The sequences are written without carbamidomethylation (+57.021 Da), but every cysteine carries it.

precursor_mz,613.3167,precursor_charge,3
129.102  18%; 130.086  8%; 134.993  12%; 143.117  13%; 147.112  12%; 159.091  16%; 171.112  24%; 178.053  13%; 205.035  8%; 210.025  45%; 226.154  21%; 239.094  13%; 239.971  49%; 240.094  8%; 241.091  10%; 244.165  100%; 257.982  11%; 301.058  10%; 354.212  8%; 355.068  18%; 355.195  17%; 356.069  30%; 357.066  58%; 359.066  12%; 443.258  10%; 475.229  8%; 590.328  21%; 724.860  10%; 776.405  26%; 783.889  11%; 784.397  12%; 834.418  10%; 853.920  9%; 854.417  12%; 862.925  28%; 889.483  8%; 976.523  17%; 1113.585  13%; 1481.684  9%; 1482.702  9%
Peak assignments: y1 +K at 147.112, y2 +P at 244.165, y4 +AQ at 443.258, y5 +F at 590.328, y6 +W at 776.405, y7 +L at 889.483, y8 +S at 976.523, y9 +H at 1113.585, y13++ at 783.889, y14++ +T at 834.418, y15++ +G at 862.925, b2 +LG at 171.112, b9++ at 475.229, y1-H2O at 129.102, y1-NH3 at 130.086, y2-H2O at 226.154, y3-H2O at 354.212, y15-H2O++ at 853.920, y15-NH3++ at 854.417, b4-H2O at 355.195, b13-H2O++ at 724.860, a2 at 143.117, imm W at 159.091, y13++ 13C at 784.397
Hits:
1. LGTTQSHHSLWFAQPK (99%)
Modified residues: none; Precursor error: +0.6 ppm; Protein: Small ribosomal subunit protein uS3c (rps3, P56798); Location: 12-27; Neutral mass: 1836.928 Da; Residues the ladder does not order: T4-H7, A13-Q14

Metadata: The specimen is from Arabidopsis thaliana. Digested with trypsin. Instrument: Q Exactive.